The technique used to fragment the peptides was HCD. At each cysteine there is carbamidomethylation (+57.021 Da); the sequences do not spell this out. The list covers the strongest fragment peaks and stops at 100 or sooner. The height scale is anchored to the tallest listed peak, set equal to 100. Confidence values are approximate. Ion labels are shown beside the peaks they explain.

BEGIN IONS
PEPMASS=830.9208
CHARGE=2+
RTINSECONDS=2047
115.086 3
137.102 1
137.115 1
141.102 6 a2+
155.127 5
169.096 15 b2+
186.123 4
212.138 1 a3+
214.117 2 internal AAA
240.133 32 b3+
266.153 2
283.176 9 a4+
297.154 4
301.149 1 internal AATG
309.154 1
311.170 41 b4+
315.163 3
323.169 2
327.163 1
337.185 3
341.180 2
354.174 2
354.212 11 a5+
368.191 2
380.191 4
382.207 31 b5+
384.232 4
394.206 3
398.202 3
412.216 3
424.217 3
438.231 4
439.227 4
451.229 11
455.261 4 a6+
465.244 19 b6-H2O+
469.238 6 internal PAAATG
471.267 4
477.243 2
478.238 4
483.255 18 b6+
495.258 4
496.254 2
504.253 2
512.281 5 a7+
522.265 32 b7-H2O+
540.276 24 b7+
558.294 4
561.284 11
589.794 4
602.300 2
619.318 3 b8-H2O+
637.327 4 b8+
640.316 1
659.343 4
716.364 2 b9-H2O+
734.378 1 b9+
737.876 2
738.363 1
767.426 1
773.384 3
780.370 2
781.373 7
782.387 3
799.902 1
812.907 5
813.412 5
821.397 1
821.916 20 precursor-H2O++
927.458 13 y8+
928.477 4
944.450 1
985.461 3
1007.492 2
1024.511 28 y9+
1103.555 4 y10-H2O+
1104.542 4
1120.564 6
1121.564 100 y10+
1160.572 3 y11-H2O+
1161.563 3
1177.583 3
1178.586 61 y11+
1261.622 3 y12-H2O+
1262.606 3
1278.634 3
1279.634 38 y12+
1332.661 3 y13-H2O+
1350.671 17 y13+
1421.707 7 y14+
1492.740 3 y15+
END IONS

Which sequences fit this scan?
APAAATGPPATIYSEFP - highly likely

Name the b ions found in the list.
b2, b3, b4, b5, b6, b7, b8 and b9.

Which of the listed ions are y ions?
y8, y9, y10, y11, y12, y13, y14 and y15.